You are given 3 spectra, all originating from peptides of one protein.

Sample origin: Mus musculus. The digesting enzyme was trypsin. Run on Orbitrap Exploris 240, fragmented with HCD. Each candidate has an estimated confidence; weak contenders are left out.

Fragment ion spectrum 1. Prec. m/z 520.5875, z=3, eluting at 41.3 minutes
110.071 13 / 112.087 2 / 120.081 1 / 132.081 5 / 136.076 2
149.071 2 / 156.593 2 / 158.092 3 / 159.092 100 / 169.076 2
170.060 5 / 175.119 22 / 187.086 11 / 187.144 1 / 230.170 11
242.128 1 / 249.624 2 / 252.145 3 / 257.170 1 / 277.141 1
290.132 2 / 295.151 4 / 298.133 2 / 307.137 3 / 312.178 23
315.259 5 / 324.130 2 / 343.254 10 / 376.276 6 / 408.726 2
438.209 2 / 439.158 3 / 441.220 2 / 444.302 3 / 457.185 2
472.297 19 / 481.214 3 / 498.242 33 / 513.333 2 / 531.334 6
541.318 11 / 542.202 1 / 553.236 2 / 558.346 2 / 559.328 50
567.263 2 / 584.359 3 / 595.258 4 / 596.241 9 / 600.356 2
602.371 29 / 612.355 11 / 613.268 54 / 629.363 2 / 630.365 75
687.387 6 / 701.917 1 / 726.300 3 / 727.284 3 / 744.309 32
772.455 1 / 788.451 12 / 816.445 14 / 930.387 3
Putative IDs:
  (+229.16)-IESAWMN(+0.98)GEHR (0.99)
Peak annotations: 110.071: H immonium, 112.087: R-17 immonium, 156.593: y2(2+), 158.092: y1-17, 159.092: W immonium, 175.119: y1, 230.170: whole tag, 249.624: y4(2+), 295.151: y2-17, 298.133: y5-18(2+), 307.137: y5(2+), 312.178: y2, 315.259: a1, 324.130: GEH internal, 343.254: b1, 439.158: N(+0.98)GEH internal, 441.220: y3, 444.302: a2, 457.185: y7-17(2+), 472.297: b2, 481.214: y4-17, 498.242: y4, 531.334: a3, 541.318: b3-18, 559.328: b3, 595.258: y5-18, 596.241: y5-17, 602.371: a4, 612.355: b4-18, 613.268: y5, 630.365: b4, 726.300: y6-18, 727.284: y6-17, 744.309: y6, 788.451: a5, 816.445: b5, 930.387: y7

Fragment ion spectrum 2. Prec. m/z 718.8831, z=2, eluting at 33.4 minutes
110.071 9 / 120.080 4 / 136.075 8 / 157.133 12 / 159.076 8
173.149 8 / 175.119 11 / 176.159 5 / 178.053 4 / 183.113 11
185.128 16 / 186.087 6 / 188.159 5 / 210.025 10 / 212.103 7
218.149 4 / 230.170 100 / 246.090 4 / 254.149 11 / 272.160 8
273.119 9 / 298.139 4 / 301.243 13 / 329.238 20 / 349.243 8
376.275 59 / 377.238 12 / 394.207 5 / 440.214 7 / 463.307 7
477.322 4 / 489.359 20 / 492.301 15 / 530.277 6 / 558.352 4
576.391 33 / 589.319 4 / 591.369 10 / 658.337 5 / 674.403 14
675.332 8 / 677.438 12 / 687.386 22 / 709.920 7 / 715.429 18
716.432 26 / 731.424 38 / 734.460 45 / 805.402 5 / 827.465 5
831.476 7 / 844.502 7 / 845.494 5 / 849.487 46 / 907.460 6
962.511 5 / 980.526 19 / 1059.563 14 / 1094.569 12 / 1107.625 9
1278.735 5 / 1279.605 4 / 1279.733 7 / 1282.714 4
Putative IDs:
  IASANMDGTSLK(+229.16) (0.99)
Peak annotations: 157.133: a2, 185.128: b2, 230.170: whole tag, 254.149: b3-18, 272.160: b3, 273.119: SAN internal, 376.275: y1, 440.214: b5-17, 489.359: y2, 576.391: y3, 677.438: y4, 734.460: y5, 831.476: y6-18, 849.487: y6, 962.511: y7-18, 980.526: y7, 1094.569: y8

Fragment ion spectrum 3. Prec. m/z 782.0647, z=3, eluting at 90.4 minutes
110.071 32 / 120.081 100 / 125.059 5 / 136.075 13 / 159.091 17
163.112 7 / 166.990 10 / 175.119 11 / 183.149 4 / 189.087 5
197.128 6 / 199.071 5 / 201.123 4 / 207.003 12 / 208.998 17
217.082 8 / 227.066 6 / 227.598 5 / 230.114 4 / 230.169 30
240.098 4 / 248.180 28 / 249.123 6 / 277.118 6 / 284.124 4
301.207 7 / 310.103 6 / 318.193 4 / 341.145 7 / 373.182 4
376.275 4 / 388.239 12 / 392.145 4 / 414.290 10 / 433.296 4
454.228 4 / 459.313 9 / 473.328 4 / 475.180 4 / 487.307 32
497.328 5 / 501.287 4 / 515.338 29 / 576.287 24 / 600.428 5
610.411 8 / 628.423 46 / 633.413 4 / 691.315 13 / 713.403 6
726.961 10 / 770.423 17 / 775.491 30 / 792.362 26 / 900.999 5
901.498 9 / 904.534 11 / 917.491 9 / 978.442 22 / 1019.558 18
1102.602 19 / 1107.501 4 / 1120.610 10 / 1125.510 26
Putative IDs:
  (+229.16)-ALTIFEDTVFWTDWNTR (0.99)
Peak annotations: 120.081: F immonium, 159.091: W immonium, 175.119: y1, 189.087: DT-28 internal, 199.071: DT-18 internal, 201.123: TV internal, 217.082: DT internal, 230.169: whole tag, 249.123: FE-28 internal, 277.118: FE internal, 301.207: b1, 373.182: y3-17, 392.145: FED internal, 414.290: b2, 497.328: b3-18, 515.338: b3, 576.287: y4, 600.428: a4, 610.411: b4-18, 628.423: b4, 691.315: y5, 775.491: b5, 792.362: y6, 904.534: b6, 978.442: y7, 1019.558: b7, 1102.602: b8-18, 1107.501: y8-18, 1120.610: b8, 1125.510: y8

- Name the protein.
  Low-density lipoprotein receptor-related protein 2 (Lrp2, A2ARV4).